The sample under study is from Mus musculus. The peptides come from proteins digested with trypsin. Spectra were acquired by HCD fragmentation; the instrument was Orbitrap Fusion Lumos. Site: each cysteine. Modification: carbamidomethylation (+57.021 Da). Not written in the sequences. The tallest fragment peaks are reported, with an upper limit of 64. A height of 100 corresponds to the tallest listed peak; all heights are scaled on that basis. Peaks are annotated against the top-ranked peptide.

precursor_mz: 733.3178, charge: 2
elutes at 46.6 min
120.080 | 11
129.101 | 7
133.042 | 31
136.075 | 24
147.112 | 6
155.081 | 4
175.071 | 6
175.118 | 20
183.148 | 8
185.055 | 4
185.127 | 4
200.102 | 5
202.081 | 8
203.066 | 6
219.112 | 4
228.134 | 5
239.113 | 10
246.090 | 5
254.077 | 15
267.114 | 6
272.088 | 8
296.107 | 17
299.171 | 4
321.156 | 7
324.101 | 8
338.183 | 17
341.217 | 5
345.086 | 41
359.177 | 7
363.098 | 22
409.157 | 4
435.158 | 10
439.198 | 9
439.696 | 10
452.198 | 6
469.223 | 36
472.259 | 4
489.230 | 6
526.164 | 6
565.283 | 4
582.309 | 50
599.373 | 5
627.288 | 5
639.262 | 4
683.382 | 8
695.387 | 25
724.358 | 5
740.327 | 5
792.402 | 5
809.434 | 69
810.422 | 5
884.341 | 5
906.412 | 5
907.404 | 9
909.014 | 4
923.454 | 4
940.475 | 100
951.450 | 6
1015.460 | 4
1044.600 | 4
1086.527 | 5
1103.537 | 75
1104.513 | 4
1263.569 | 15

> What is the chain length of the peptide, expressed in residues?
Peptide length = 11 residues.

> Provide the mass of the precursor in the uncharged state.
In daltons, 1464.621, from (m/z − 1.00728) × 2.

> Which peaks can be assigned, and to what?
y1 175.12 | y2 338.18 | y3 469.22 | y4 582.31 | y5 695.39 | y6 809.43 | y7 940.48 | y8 1103.54 | y9 1263.57 | b2 203.07 | b3 363.10 | b4 526.16 | b7 884.34 | y2-NH3 321.16 | y3-NH3 452.20 | y4-NH3 565.28 | y6-NH3 792.40 | y7-NH3 923.45 | y8-NH3 1086.53 | b2-H2O 185.06 | b3-H2O 345.09 | a2 175.07 | internal NI 228.13 | internal MN 246.09 | internal CY-CO 296.11 | internal CY 324.10 | internal NII 341.22 | internal MNI 359.18 | internal YMN 409.16 | internal MNII 472.26 | imm. C(cam) 133.04 | imm. Y 136.08

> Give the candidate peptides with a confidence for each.
DSCYMNIIMYR
Assignment confidence: very high
Other possibilities: none close

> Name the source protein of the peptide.
L-gulonolactone oxidase (Gulo, P58710), residues 358 to 368.

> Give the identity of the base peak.
The identity of the m/z 940.475 peak is y7: the last 7 residues (MNIIMYR), charge 1+.